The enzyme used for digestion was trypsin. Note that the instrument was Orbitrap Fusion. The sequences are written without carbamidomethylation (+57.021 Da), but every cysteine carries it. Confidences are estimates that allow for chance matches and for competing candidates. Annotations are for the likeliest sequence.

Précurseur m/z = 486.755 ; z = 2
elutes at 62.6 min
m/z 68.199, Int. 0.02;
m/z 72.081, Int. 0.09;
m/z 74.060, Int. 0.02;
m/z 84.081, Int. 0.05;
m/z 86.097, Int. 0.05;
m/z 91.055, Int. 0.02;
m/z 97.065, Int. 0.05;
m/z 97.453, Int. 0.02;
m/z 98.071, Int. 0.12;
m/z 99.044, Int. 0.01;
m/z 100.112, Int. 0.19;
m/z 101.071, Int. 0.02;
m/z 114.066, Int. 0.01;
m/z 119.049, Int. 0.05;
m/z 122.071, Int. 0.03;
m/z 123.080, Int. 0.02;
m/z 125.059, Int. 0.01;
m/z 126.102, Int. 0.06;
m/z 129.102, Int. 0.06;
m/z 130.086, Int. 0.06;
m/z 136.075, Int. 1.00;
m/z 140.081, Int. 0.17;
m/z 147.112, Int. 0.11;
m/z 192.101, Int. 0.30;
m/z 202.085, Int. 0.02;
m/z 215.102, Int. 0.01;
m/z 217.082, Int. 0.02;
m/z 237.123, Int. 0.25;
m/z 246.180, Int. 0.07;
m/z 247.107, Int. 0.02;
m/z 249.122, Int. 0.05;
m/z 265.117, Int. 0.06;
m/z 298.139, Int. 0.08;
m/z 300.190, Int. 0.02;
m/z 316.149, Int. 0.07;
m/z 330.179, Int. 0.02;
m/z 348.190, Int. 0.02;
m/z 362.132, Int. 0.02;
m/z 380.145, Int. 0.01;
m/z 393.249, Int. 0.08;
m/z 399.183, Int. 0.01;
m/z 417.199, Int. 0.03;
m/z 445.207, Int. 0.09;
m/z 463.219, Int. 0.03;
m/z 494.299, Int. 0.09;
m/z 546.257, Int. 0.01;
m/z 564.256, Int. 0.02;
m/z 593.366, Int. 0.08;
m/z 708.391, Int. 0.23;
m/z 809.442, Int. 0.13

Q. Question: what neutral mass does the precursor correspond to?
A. By the relation M = (m/z − 1.00728) × 2, M is 971.495 Da.

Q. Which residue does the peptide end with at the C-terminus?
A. It is lysine (K).

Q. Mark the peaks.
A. 147.112 -> y1 | 246.180 -> y2 | 393.249 -> y3 | 494.299 -> y4 | 593.366 -> y5 | 708.391 -> y6 | 809.442 -> y7 | 265.117 -> b2 | 380.145 -> b3 | 129.102 -> y1-H2O | 130.086 -> y1-NH3 | 247.107 -> b2-H2O | 362.132 -> b3-H2O | 237.123 -> a2 | 215.102 -> int(DV) | 217.082 -> int(TD) | 249.122 -> int(TF) | 298.139 -> int(TDV-H2O) | 316.149 -> int(TDV) | 330.179 -> int(VTF-H2O) | 348.190 -> int(VTF) | 417.199 -> int(TDVT) | 463.219 -> int(DVTF) | 72.081 -> imm(V) | 74.060 -> imm(T) | 84.081 -> imm(K-NH3) | 136.075 -> imm(Y)

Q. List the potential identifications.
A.
1. YTDVTFVK: firm

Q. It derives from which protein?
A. Thioredoxin o (TRXo, Q84XS0), residues 91 to 98.

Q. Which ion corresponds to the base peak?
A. mz=136.075; ion=imm(Y); description=the immonium ion of tyrosine

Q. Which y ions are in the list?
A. y1, y2, y3, y4, y5, y6 and y7.